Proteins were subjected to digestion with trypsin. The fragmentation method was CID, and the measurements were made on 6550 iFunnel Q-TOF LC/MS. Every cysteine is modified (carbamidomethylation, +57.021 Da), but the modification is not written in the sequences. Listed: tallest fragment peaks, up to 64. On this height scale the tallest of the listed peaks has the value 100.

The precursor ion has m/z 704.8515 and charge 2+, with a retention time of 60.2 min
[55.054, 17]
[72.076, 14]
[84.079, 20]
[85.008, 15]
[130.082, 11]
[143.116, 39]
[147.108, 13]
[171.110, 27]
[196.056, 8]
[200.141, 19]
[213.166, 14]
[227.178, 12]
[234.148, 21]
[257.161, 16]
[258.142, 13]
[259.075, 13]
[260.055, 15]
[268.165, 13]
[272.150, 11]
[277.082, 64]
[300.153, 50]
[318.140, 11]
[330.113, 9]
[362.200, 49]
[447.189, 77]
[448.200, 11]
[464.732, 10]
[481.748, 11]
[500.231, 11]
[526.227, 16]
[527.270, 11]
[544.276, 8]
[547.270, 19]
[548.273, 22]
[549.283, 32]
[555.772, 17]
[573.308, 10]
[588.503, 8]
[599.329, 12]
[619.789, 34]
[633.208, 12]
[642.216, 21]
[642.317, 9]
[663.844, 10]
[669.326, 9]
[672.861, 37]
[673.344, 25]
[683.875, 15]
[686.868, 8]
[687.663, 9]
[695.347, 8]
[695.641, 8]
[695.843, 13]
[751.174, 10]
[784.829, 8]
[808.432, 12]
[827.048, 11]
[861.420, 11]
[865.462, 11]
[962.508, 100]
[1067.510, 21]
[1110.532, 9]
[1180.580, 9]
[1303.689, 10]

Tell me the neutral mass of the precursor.
Take the m/z, subtract 1.00728, multiply what remains by 2, and you get 1407.688 Da.

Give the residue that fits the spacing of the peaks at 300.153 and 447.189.
A difference of 147.036 is observed; it matches methionine (M) with oxidation, residue mass 147.035.

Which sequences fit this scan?
AVEM[+15.9949]PGLFWGASK
Estimated probability: 99%

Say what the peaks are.
- 84.079: imm(K-17)
- 143.116: a2
- 171.110: b2
- 234.148: y2
- 259.075: internal EM[+15.9949]-18
- 268.165: internal PGL
- 277.082: internal EM[+15.9949]
- 300.153: b3
- 362.200: y4
- 447.189: b4
- 481.748: y9^2
- 526.227: b5-18
- 548.273: y5
- 619.789: y11^2
- 669.326: y12^2
- 695.347: y6
- 695.843: p-18^2
- 808.432: y7
- 861.420: b8
- 865.462: y8
- 962.508: y9

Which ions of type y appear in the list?
y2, y4, y5, y6, y7, y8, y9, y11 and y12.

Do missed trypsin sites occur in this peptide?
None present.

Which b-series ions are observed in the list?
b2, b3, b4 and b8.